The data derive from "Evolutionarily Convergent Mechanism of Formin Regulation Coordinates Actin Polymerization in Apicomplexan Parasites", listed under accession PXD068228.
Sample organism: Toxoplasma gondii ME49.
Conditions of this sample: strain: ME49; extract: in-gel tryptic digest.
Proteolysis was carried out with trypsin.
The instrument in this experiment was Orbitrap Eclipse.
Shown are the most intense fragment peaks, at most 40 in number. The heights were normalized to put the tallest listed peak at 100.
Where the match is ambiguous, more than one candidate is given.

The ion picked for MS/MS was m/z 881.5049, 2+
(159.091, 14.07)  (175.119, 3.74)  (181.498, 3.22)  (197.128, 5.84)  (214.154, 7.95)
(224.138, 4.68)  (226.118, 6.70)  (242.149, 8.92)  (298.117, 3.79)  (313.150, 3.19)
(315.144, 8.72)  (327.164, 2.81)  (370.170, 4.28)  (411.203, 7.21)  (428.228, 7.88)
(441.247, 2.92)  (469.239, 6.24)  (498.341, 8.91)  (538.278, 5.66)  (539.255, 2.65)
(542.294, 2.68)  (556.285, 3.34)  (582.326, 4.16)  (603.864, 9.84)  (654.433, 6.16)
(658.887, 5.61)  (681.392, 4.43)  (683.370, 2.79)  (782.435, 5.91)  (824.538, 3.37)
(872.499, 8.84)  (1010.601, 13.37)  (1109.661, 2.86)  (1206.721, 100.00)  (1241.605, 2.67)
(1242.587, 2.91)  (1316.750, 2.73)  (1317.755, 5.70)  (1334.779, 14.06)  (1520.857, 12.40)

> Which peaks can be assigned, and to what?
- 159.091: Imm-W
- 175.119: y1
- 197.128: int PV
- 214.154: a2
- 224.138: b2-H2O
- 226.118: int QP
- 242.149: b2
- 315.144: int WQ
- 411.203: b3-NH3
- 428.228: b3
- 498.341: y4
- 538.278: b4-H2O
- 539.255: b4-NH3
- 556.285: b4
- 603.864: y12^2
- 654.433: y6
- 658.887: y13-H2O^2
- 824.538: y8
- 872.499: p-H2O^2
- 1010.601: y10
- 1109.661: y11
- 1206.721: y12
- 1316.750: y13-H2O
- 1317.755: y13-NH3
- 1334.779: y13
- 1520.857: y14

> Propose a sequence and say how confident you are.
QLWQPVEGGLGVPLLR (confidence 99%)

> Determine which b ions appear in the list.
b2, b3 and b4.

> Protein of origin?
GCN1, putative (TGME49_231480, S8GK91), residues 237 to 252.

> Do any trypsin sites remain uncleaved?
The peptide contains none.